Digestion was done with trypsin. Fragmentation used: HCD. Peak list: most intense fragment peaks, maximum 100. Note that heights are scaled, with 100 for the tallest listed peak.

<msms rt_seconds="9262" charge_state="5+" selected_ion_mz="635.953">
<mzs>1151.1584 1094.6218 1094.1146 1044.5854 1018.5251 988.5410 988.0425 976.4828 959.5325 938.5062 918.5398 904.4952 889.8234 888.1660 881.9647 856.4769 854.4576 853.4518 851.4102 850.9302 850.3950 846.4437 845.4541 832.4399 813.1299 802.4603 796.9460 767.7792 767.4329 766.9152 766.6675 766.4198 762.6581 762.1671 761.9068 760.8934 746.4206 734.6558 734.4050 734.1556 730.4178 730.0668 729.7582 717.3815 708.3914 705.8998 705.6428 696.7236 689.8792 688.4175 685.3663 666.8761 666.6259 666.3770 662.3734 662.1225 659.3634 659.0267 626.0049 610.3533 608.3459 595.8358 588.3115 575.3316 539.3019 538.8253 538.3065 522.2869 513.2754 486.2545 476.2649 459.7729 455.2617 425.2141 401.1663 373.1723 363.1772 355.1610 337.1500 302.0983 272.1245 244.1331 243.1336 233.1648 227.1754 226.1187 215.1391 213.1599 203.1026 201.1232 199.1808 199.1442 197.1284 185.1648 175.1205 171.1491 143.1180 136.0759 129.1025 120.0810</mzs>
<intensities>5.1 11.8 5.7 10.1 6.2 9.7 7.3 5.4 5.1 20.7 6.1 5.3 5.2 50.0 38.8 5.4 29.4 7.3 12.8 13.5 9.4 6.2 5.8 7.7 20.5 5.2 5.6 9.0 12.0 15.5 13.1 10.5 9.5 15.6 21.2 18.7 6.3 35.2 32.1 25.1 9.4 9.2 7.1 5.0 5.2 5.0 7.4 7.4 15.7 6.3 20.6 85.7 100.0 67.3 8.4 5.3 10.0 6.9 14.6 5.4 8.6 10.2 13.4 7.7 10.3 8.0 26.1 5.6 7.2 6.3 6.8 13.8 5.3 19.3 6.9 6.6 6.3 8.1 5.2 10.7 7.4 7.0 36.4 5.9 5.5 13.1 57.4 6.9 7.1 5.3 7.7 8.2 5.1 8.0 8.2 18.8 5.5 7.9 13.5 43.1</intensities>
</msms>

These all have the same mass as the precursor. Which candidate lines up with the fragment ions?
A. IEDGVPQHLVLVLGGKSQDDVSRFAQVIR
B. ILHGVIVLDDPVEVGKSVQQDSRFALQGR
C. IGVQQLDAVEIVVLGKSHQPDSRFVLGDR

Result: A, IEDGVPQHLVLVLGGKSQDDVSRFAQVIR. Totals of matched b and y ions: 18 for A, 3 for B and 3 for C.

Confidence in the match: very high
Marked peaks: 120.0810 [F immonium]; 175.1205 [y1+]; 215.1391 [a2+]; 243.1336 [b2+]; 272.1245 [int. DGV]; 302.0983 [int. EDG]; 363.1772 [int. PQH]; 401.1663 [int. EDGV]; 476.2649 [int. PQHL]; 486.2545 [b9-H2O++]; 575.3316 [int. PQHLV]; 588.3115 [y16+++]; 595.8358 [y10++]; 626.0049 [y17+++]; 659.0267 [y18+++]; 659.3634 [y18+++ iso1]; 688.4175 [int. PQHLVL]; 696.7236 [y19+++]; 717.3815 [y12++]; 760.8934 [y13++]; 767.4329 [y21+++]; 813.1299 [y22+++]; 853.4518 [y15++]; 881.9647 [y16++]; 888.1660 [y24+++]; 938.5062 [y17++]; 959.5325 [y8-NH3+]; 988.0425 [y18++]; 988.5410 [y18++ iso1]; 1044.5854 [y19++]; 1094.1146 [y20++]; 1094.6218 [y20++ iso1]